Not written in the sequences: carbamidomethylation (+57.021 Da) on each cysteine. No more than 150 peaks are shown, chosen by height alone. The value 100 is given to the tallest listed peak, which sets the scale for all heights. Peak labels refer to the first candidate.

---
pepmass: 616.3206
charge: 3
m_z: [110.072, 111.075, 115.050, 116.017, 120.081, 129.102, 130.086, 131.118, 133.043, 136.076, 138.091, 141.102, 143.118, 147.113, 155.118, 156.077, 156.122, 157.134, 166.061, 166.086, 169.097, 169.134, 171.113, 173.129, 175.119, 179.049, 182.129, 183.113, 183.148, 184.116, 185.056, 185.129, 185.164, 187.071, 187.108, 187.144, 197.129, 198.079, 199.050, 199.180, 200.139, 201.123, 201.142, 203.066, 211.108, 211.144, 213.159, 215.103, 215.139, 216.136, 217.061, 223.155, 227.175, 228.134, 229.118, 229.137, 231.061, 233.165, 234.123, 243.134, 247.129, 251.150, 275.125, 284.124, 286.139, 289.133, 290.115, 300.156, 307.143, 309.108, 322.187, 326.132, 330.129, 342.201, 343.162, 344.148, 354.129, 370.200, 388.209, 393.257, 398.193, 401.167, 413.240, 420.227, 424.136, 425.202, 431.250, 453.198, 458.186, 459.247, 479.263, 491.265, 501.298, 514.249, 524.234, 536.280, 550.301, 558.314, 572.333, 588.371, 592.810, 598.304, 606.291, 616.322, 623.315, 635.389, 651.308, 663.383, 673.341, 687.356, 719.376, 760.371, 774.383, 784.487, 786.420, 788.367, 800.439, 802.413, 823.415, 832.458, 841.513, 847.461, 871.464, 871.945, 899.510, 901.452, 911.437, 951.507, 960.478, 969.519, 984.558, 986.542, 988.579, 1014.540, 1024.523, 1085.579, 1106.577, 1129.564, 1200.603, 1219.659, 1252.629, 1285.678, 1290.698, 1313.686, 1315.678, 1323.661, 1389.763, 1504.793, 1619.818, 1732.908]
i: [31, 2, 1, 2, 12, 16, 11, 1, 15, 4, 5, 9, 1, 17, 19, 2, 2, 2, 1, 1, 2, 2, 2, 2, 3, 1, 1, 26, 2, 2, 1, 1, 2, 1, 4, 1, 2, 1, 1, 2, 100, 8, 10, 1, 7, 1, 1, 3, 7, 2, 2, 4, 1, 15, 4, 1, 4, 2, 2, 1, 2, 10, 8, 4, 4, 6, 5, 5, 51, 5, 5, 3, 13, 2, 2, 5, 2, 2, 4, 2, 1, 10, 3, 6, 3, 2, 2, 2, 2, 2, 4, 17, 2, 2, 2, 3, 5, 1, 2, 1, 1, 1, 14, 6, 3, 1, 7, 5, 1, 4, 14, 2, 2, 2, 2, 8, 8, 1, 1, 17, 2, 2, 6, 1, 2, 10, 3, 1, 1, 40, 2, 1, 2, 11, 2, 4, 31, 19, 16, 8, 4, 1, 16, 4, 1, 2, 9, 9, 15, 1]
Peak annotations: a2 at 200.139; y2 at 307.143; y8 at 969.519; immonium H at 110.072; y9 at 1106.577; y4 at 491.265; y7 at 832.458; y1 at 147.113; y1-H2O at 129.102; y11 at 1290.698; b2 at 228.134; y14 at 1619.818; immonium C(cam) at 133.043; y5 at 606.291; y6 at 719.376; internal-DDV at 330.129; y1-NH3 at 130.086; internal-DDVA at 401.167; a2 13C at 201.142; internal-LH at 251.150; y12 at 1389.763; y13 at 1504.793; y10 at 1219.659; internal-LD-CO at 201.123; internal-HH at 275.125; b2-NH3 at 211.108; y2-H2O at 289.133; y3 at 420.227; prec+++ at 616.322; internal-LDD at 344.148; internal-ALH at 322.187; y2-NH3 at 290.115; internal-IDA at 300.156; internal-LH-CO at 223.155; internal-DV-CO at 187.108; internal-DD at 231.061; internal-HLID at 479.263; internal-DVA at 286.139; internal-LD at 229.118; internal-LHH at 388.209; internal-DV at 215.103; b3-NH3 at 326.132; internal-LIDA at 413.240; b4 at 458.186; internal-ALHH at 459.247; internal-AL-CO at 157.134; internal-LID at 342.201; b3 at 343.162; internal-LI-CO at 199.180; internal-HH-CO at 247.129; immonium H 13C at 111.075; internal-VA at 171.113; internal-LI at 227.175; internal-DA at 187.071; b2 13C at 229.137; y8-H2O at 951.507; internal-VA-CO at 143.118; internal-AL at 185.129; internal-DD-CO at 203.066; y15 at 1732.908
Best candidate: NLDDVALHHLIDALCK
Chance of being right: 0.99
Modified residues: only the fixed ones | Molecular formula: C80H131N23O25S | Calculated mass: 1845.9407 Da | Residues the ladder does not order: none

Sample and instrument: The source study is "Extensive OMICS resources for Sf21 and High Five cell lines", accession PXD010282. Organisms in this study: Spodoptera frugiperda and Trichoplusia ni. Experimental condition: strain: Sf21; material: cells; extract: tryptic peptides, high pH reversed-phase prefractionated; method: MaxQuant Andromeda peak list, HCD FTMS. Proteins were cut into peptides with trypsin. Fragment peaks have been charge-reduced to 1+ wherever their charge could be determined.